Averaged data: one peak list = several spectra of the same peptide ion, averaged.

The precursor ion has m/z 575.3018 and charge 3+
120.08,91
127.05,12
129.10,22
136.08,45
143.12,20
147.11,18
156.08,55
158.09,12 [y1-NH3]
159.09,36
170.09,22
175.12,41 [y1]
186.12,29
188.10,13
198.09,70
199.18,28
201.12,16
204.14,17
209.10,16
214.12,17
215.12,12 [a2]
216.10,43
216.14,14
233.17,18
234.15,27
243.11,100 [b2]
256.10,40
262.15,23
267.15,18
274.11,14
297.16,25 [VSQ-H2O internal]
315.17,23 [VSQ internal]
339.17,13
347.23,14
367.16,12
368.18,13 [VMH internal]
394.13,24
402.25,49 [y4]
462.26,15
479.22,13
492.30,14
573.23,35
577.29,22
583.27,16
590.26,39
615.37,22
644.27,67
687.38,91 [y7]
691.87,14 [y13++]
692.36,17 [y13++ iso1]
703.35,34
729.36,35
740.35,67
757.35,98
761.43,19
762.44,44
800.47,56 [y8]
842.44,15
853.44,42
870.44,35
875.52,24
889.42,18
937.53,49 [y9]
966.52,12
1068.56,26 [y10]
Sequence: (+57.02)-ANVSQVMHIIGDVAGR
Confidence: 99%
Modified residues: carbamidomethylation on the N-terminus
Chemical formula: C72H122N24O23S
Calculated mass: 1722.8835 Da
Bonds covered: 8 of 15
Protein's organism: Escherichia coli

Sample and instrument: Sample origin: Escherichia coli. The experiment used HCD for fragmentation.